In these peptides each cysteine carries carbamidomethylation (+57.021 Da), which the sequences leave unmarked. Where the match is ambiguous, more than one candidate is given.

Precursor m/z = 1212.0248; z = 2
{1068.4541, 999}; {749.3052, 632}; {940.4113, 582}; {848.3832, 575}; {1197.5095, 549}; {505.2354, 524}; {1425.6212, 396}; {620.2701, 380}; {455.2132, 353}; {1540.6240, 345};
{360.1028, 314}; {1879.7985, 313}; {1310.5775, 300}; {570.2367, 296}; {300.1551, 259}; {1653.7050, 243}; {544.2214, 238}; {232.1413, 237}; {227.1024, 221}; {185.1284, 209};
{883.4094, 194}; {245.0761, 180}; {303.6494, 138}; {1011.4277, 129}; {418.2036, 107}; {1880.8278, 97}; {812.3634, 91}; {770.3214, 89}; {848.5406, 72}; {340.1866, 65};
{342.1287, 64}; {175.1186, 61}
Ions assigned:
| m/z | ion |
|---|---|
| 175.1186 | y(1) +R |
| 232.1413 | y(2) +G |
| 418.2036 | y(4) +GE |
| 505.2354 | y(5) +S |
| 620.2701 | y(6) +D |
| 749.3052 | y(7) +E |
| 848.3832 | y(8) +V |
| 1011.4277 | y(9) +Y |
| 1068.4541 | y(10) +G |
| 1197.5095 | y(11) +E |
| 1310.5775 | y(12) +L |
| 1425.6212 | y(13) +D |
| 1540.6240 | y(14) +D |
| 1653.7050 | y(15) +L |
| 1879.7985 | y(17) +PE |
| 940.4113 | y(17)^2 |
| 185.1284 | b(2) +AL |
| 300.1551 | b(3) +D |
| 544.2214 | b(5) +ED |
| 770.3214 | b(7) +PE |
| 883.4094 | b(8) +L |
| 227.1024 | internal PE |
| 245.0761 | internal DE |
| 340.1866 | internal PEL |
| 342.1287 | internal EDP |
| 360.1028 | internal DED |
| 455.2132 | internal DPEL |
| 570.2367 | internal PELDD |
Match: ALDEDPELDDLEGYVEDSGEGR - firm
Calculated mass: 2422.0296 Da | Precursor mass error: +2.3 ppm | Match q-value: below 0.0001 | From protein: 6-phosphogluconate dehydrogenase-like protein (RAM_00015, A0A9R0NQ06) | Location: 220-241 | Order not shown by the fragments: A1-L2, E4-D5, P6-E7, G19-E20

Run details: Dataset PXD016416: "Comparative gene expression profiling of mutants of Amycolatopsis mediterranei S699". The material is from Amycolatopsis mediterranei S699. The sample: material: cells. Digestion of the proteins employed trypsin. The data come from Q Exactive.